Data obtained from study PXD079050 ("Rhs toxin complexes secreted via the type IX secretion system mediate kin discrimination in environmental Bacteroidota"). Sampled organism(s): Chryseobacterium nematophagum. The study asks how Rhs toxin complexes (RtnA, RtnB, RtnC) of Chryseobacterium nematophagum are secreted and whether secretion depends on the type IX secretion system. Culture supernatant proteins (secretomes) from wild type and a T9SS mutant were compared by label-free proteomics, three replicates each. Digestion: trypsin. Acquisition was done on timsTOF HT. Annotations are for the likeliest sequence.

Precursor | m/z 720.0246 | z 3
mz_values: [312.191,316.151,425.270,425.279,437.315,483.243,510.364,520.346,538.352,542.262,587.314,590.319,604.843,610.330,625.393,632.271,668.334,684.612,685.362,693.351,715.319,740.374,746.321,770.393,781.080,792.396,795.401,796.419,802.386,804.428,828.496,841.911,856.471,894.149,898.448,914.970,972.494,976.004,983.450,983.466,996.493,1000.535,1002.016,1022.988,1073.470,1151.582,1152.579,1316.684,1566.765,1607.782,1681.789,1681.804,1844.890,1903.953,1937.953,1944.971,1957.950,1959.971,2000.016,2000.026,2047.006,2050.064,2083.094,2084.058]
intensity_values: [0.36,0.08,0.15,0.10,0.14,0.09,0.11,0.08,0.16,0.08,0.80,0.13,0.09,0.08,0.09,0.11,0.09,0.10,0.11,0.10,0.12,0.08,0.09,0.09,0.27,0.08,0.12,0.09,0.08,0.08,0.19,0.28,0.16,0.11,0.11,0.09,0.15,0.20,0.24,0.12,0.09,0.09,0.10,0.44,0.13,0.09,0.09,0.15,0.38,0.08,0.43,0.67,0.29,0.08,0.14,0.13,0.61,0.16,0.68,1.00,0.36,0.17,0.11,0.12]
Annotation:
ion	m/z
y(8)	972.494
y(11)	1316.684
y(12)++	740.374
y(13)	1566.765
y(14)	1681.789
y(16)	1957.950
y(17)++	1022.988
Candidate: ISYLDSYTKDN(deam)SSFILYK
Certainty: 0.55
Also possible: something else [0.45]